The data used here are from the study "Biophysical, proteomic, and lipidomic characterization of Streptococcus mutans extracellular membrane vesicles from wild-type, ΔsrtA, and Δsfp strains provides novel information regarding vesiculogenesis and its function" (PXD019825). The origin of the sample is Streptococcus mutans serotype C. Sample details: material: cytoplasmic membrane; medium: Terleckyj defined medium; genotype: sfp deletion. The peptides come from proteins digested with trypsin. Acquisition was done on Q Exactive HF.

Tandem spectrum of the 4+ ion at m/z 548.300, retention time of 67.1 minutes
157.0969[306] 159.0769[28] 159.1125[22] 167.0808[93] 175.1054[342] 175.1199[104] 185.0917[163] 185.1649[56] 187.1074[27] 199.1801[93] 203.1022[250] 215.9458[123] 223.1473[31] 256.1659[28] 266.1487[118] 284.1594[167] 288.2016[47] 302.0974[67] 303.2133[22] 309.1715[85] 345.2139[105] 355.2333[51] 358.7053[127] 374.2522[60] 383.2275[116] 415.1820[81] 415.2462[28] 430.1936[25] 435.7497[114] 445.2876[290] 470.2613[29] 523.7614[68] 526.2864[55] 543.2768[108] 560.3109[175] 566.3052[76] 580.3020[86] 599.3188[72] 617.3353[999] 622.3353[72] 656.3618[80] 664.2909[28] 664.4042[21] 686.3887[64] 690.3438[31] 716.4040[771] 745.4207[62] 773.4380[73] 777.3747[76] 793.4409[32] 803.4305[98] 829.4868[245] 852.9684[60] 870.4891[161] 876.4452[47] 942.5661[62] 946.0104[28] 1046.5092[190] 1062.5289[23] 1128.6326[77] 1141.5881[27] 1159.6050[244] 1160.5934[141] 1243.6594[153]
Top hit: TTPSVVSFKN(deam)GEIIVGDAAKR
Probability: 98%
Molecular formula: C96H160N26O32; Calculated mass: 2189.1692 Da; Backbone bonds with an ion: 16 of 20; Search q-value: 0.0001; Protein's organism: Streptococcus mutans; Precursor neutral mass: 2189.171 Da
Annotation:
internal VG: 157.0969
internal SV-CO: 159.1125
a2: 175.1054
y1: 175.1199
b2-H2O: 185.0917
internal SV: 187.1074
b2: 203.1022
y4²⁺: 223.1473
internal PSV-H2O: 266.1487
internal PSV: 284.1594
internal N(deam)GE: 302.0974
y2: 303.2133
y6²⁺: 309.1715
y7²⁺: 358.7053
y3: 374.2522
internal PSVV: 383.2275
internal N(deam)GEI: 415.1820
y8²⁺: 415.2462
internal KN(deam)GE: 430.1936
y4: 445.2876
internal PSVVS: 470.2613
y5: 560.3109
y6-H2O: 599.3188
y6: 617.3353
y12²⁺: 622.3353
y13²⁺: 686.3887
y7: 716.4040
y15²⁺: 803.4305
y8: 829.4868
y16²⁺: 852.9684
y9: 942.5661
y18²⁺: 946.0104
y11: 1128.6326
y12: 1243.6594